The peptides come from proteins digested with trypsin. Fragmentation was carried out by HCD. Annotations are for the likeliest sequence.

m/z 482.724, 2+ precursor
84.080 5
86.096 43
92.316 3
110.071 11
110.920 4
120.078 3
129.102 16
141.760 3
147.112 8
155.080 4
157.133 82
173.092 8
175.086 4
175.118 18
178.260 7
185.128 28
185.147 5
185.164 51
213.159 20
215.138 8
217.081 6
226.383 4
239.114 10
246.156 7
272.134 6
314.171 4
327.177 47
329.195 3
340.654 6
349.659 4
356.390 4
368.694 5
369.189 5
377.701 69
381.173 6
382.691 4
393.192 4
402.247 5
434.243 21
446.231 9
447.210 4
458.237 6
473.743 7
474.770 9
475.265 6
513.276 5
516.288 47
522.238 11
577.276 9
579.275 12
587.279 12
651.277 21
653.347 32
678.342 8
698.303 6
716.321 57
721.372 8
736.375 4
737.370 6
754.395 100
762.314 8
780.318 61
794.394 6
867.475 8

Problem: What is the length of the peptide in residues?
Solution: Number of residues: 8.

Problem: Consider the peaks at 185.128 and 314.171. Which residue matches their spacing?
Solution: With a residue mass of 129.043, glutamate (E) matches the gap of 129.043.

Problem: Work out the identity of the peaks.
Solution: 157.133 a2 | 780.318 y6 | 716.321 y6-64 | 86.096 L/I immonium | 185.128 b2 | 651.277 y5 | 175.118 y1 | 587.279 y5-64 | 522.238 y4 | 762.314 y6-18 | 246.156 y2 | 458.237 y4-64 | 393.192 y3 | 314.171 b3 | 447.210 y7^2 | 329.195 y3-64

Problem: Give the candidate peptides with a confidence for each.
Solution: AIEEEM[Oxidation]AR - very high, 99%

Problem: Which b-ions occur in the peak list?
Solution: b2 and b3.

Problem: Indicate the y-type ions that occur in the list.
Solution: y1, y2, y3, y4, y5, y6 and y7.

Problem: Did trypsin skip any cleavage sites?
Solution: The peptide contains none.

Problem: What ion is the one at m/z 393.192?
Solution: m/z 393.192 is identified as y3, representing the last 3 residues (MAR), charge 1+.